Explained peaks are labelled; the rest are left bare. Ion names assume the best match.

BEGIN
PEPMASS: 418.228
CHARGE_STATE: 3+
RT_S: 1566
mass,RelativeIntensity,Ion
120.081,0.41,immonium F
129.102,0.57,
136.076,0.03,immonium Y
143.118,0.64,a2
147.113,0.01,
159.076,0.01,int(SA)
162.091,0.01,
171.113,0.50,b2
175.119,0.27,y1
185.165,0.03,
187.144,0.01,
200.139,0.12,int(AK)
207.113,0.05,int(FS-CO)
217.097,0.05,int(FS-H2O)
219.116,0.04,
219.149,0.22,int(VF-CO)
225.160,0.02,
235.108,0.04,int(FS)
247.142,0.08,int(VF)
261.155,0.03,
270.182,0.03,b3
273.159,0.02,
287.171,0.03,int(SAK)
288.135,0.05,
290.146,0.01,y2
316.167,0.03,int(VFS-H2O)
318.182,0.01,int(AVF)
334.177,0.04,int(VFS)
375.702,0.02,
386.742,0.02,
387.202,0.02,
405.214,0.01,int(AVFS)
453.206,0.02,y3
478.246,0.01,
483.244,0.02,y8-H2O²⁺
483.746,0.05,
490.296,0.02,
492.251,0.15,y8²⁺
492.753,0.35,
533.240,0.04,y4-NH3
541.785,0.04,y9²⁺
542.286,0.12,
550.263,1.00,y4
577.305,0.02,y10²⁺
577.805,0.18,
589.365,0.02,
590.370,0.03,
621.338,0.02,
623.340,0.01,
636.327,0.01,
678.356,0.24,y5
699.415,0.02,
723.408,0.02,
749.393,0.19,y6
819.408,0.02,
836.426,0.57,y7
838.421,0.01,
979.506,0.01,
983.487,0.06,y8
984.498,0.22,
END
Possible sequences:
1. VAVFSAKPYDR, probability 0.99
PTMs: none
Theoretical neutral mass: 1251.6612 Da
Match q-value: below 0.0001
Protein: D-lactate dehydrogenase (SMACR_01464, A0A8S8ZUD3)
Location: 3-13
Measured neutral mass: 1251.662 Da
Order taken from the database: none

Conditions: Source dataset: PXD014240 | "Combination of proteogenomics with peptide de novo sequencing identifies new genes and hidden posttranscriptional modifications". The specimen is from Sordaria macrospora. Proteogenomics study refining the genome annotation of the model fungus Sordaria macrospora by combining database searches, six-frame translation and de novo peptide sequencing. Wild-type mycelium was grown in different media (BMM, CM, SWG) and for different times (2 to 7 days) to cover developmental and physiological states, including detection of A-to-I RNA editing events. Conditions of this sample: strain: R19027 (wild type); genotype: wild type; genome: PRJNA391581; material: mycelium; time: 7 days; medium: BMM liquid medium; method: trypsin digestion, pH 8. Proteolytic enzyme: trypsin.